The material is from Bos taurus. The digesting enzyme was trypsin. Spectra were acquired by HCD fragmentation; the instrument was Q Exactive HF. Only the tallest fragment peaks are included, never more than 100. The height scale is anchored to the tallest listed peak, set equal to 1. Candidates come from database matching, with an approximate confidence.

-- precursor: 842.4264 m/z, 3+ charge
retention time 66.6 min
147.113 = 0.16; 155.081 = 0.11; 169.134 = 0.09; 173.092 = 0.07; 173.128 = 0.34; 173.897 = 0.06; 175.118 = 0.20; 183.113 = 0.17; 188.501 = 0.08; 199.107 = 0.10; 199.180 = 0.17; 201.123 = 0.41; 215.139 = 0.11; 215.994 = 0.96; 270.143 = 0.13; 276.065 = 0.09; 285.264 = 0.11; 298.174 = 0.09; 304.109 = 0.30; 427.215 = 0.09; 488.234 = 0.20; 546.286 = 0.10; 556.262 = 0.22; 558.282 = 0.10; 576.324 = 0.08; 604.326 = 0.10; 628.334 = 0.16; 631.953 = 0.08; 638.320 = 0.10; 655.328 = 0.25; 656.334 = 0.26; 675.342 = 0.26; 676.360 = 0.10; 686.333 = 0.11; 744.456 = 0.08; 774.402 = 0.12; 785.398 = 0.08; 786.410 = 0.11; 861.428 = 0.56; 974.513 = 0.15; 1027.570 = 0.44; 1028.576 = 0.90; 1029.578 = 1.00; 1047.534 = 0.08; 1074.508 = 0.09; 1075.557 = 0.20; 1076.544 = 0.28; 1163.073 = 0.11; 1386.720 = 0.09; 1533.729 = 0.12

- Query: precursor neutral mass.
  Neutral mass: 2524.257 Da; formula: (m/z − 1.00728) × 3.

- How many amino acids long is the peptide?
  Its length is 23 residues.

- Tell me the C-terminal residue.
  R, that is, arginine.

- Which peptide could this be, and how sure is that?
  VTSSGPVINHGSWQTISVEELER 0.99

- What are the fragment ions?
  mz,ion
173.128,a(2)
175.118,y(1)
183.113,b(2)-H2O
201.123,b(2)
270.143,b(3)-H2O
546.286,y(4)
628.334,b(7)
774.402,y(6)
861.428,y(7)
974.513,y(8)
1047.534,y(18)²⁺
1075.557,y(9)
1163.073,y(21)²⁺
1533.729,y(13)
Probably co-isolated: TPVEEVPAAIAPFQGR/2 at m/z 841.45, with b(2) 199.107, b(3) 298.174, b(4) 427.215, b(5) 556.262, b(6) 655.328, y(10) 1027.570